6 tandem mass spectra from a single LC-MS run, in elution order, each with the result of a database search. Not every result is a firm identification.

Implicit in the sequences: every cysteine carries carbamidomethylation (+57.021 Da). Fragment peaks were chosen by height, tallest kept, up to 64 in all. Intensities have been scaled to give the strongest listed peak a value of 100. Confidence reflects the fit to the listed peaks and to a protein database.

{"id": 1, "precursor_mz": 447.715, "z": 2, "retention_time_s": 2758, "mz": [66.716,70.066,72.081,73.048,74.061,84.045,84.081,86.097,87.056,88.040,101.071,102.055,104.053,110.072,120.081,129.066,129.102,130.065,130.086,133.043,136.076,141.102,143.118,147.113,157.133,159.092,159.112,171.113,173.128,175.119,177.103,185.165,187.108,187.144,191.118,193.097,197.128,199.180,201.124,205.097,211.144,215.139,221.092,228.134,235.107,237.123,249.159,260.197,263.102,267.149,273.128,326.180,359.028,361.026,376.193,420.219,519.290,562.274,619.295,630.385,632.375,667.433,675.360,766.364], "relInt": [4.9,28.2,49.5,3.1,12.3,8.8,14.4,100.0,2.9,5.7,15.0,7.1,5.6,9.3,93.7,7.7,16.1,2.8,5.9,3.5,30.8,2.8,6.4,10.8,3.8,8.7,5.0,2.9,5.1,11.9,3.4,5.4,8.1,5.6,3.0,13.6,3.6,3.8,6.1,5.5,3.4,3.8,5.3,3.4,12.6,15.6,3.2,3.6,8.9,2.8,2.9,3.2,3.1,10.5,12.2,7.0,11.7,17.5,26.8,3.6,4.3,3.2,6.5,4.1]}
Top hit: GAFGWSNR
Est. probability: 80%
Assignments: 175.119 [y1] | 376.193 [y3] | 562.274 [y4] | 619.295 [y5] | 766.364 [y6] | 129.066 [b2] | 273.128 [y4-NH3²⁺] | 101.071 [a2] | 87.056 [N immonium] | 120.081 [F immonium] | 159.092 [W immonium]

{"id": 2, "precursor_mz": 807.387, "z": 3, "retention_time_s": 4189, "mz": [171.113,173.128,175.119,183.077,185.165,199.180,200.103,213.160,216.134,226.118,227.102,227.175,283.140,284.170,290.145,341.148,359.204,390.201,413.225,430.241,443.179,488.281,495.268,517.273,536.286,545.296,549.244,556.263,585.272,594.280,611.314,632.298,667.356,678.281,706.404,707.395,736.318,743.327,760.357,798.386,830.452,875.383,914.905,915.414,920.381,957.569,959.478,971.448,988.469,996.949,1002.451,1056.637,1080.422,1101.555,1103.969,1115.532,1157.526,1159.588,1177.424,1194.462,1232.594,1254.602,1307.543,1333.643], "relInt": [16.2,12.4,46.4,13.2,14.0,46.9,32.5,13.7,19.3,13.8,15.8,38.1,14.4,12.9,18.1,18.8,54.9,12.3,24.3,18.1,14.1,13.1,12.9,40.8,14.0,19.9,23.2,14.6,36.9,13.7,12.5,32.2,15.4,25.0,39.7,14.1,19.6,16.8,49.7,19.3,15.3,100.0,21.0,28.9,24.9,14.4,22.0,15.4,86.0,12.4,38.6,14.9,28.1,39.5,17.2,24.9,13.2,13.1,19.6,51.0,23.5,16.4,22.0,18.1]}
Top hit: LLAQYPENPAYCQDEILDHK via the M+3 peak
Est. probability: 35%
Assignments: 284.170 [y2] | 200.103 [y3²⁺] | 1157.526 [y9] | 914.905 [y15²⁺] | 227.175 [b2] | 199.180 [a2] | 915.414 [y15²⁺ iso1]

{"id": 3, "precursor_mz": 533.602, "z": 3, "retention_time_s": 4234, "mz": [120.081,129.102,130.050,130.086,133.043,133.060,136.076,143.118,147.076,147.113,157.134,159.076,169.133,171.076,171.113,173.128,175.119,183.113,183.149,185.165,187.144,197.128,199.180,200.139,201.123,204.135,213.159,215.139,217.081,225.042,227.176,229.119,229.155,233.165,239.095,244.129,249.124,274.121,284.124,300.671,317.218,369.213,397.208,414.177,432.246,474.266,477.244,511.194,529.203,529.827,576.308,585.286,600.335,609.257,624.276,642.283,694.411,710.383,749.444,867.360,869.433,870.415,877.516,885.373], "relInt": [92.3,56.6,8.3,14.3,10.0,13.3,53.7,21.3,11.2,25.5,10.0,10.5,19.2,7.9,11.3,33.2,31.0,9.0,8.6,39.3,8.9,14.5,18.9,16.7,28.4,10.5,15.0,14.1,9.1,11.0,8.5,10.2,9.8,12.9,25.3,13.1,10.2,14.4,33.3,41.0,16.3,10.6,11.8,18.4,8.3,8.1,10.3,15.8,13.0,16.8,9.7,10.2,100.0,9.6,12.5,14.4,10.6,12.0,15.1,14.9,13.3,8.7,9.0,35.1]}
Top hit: EFHDLQDIPADLGK via the M+1 peak
Est. probability: 99%
Modified residues: none
Protein match: Uncharacterized protein (GL50803_0087039, A8BWL4)
Taxon: Giardia intestinalis
Assignments: 147.113 [y1] | 204.135 [y2] | 317.218 [y3] | 432.246 [y4] | 600.335 [y6] | 300.671 [y6²⁺] | 414.177 [b3] | 529.203 [b4] | 642.283 [b5] | 885.373 [b7] | 129.102 [y1-H2O] | 130.086 [y1-NH3] | 511.194 [b4-H2O] | 624.276 [b5-H2O] | 867.360 [b7-H2O] | 249.124 [a2] | 284.124 [internal PAD] | 397.208 [internal DIPA] | 120.081 [F immonium]

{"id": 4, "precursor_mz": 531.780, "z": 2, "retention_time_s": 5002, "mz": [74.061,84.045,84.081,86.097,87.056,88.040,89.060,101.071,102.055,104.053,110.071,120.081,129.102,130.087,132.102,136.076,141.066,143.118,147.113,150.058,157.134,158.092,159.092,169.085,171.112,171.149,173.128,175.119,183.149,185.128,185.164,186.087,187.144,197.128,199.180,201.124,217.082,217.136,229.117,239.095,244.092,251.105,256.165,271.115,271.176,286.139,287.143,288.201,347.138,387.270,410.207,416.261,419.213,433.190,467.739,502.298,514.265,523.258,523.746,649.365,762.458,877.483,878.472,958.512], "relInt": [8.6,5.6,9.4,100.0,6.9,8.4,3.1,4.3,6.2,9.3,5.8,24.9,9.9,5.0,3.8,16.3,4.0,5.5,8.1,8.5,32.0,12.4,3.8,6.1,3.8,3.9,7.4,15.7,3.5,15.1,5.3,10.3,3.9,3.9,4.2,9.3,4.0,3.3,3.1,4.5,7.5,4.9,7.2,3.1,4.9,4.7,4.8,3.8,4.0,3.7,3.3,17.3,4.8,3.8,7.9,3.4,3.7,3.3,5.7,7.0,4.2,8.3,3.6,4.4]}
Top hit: NADLFDLVR
Est. probability: 75%
Assignments: 175.119 [y1] | 387.270 [y3] | 502.298 [y4] | 649.365 [y5] | 762.458 [y6] | 877.483 [y7] | 186.087 [b2] | 87.056 [a1] | 158.092 [a2] | 86.097 [L/I immonium] | 88.040 [D immonium] | 120.081 [F immonium]

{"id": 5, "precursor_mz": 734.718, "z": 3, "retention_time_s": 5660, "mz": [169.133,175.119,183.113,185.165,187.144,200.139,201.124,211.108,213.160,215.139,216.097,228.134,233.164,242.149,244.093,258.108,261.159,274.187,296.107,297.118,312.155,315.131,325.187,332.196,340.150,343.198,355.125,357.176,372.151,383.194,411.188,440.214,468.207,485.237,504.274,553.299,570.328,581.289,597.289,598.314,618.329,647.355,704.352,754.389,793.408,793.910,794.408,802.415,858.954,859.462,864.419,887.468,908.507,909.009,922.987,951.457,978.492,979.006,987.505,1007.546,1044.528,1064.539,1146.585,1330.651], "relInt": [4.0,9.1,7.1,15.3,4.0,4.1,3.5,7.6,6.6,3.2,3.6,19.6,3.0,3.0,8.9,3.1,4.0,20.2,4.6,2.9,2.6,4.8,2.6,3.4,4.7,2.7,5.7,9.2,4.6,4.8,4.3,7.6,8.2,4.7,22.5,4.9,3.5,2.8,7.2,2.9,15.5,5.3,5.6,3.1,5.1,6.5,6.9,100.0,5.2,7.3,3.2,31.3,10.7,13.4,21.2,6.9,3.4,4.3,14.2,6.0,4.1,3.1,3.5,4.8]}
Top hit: LNEAGLPVGDLDGFRPFEVR via the M+1 peak
Est. probability: 99%
Modified residues: none
Protein match: Dynein regulatory complex (GL50803_0016540, A8BXJ7)
Taxon: Giardia intestinalis
Assignments: 175.119 [y1] | 274.187 [y2] | 647.355 [y5] | 1007.546 [y8] | 504.274 [y8²⁺] | 618.329 [y10²⁺] | 704.352 [y12²⁺] | 802.415 [y14²⁺] | 858.954 [y15²⁺] | 887.468 [y16²⁺] | 922.987 [y17²⁺] | 987.505 [y18²⁺] | 1044.528 [y19²⁺] | 228.134 [b2] | 357.176 [b3] | 485.237 [b5] | 598.314 [b6] | 793.408 [y14-H2O²⁺] | 978.492 [y18-H2O²⁺] | 211.108 [b2-NH3] | 340.150 [b3-NH3] | 411.188 [b4-NH3] | 468.207 [b5-NH3] | 581.289 [b6-NH3] | 200.139 [a2] | 570.328 [a6] | 216.097 [internal NE-CO] | 242.149 [internal AGL] | 244.093 [internal NE] | 258.108 [internal EAG] | 297.118 [internal NEA-H2O] | 315.131 [internal NEA] | 372.151 [internal NEAG] | 597.289 [internal PVGDLD] | 793.910 [y14-H2O²⁺ iso1] | 794.408 [y14-H2O²⁺ iso2] | 859.462 [y15²⁺ iso1]

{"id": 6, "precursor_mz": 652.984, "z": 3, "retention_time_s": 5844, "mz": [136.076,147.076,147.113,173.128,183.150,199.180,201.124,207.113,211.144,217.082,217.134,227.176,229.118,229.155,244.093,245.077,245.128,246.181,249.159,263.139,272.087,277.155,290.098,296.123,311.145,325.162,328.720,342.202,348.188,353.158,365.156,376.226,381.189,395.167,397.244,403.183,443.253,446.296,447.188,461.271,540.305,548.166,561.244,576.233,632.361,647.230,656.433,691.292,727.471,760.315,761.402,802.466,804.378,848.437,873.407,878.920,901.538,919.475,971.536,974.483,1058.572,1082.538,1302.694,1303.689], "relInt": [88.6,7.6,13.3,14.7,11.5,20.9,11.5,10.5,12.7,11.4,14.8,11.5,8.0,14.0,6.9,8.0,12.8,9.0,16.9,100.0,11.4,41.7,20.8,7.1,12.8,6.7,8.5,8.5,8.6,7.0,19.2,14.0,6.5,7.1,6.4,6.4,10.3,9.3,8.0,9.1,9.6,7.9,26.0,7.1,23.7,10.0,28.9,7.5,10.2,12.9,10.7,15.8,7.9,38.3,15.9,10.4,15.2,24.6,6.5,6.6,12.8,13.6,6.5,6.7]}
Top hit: MDEGDVLLYASEGESIVK via the M+2 peak
Est. probability: 99%
Modified residues: none
Protein match: Heat shock protein 70 (GL50803_0017432, A8BD15)
Taxon: Giardia intestinalis
Assignments: 147.113 [y1] | 246.181 [y2] | 446.296 [y4] | 632.361 [y6] | 761.402 [y7] | 848.437 [y8] | 919.475 [y9] | 1082.538 [y10] | 548.166 [b5] | 647.230 [b6] | 760.315 [b7] | 873.407 [b8] | 229.155 [y2-NH3] | 136.076 [Y immonium]

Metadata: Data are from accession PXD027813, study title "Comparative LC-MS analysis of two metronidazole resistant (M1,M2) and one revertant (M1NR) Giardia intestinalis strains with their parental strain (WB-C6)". Organism of origin: Giardia lamblia ATCC 50803. Experimental condition: material: trophozoite cells; medium: TYI-S-33; strain: WB-C6; genotype: parental, metronidazole sensitive. The proteins underwent trypsin digestion. Peptides were fragmented with HCD and the spectra were recorded on Q Exactive Plus.